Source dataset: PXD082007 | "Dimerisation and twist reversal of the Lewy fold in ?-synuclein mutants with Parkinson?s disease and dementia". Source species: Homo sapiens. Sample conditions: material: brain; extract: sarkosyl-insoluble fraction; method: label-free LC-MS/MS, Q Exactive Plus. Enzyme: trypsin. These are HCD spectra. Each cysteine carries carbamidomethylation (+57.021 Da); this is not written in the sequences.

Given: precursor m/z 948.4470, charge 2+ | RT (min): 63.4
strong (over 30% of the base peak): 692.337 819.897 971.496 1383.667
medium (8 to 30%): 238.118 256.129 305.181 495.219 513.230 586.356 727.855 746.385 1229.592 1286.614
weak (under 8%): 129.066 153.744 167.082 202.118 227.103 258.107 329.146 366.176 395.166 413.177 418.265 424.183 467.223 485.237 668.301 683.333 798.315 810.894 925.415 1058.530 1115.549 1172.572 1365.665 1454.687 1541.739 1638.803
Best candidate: GAEPSAPGGGGSPGACPALGTK (99%)
Formula: C78H126N24O29S | Calculated monoisotopic mass: 1894.8843 Da | Precursor mass error: -2.6 ppm | Bonds covered: 15 of 21 | Precursor neutral mass: 1894.879 Da | Peptide ends: one end was not made by the enzyme | Residues the ladder does not order: G1-A2, P13-A15, P17-A18, G20-K22
Matched peaks: b2 (129.066), internal EP (227.103), internal PSA-H2O (238.118), internal PSA (256.129), b3 (258.107), y3 (305.181), internal PGGGGS (413.177), y4 (418.265), b5-H2O (424.183), internal PSAPGG (467.223), a6 (485.237), b6-H2O (495.219), b6 (513.230), y6 (586.356), y16-H2O++ (683.333), y16++ (692.337), y17++ (727.855), y7 (746.385), y19-H2O++ (810.894), y19++ (819.897), y10 (971.496), y11 (1058.530), y12 (1115.549), y13 (1172.572), y14 (1229.592), y15 (1286.614), y16-H2O (1365.665), y16 (1383.667), y18 (1541.739)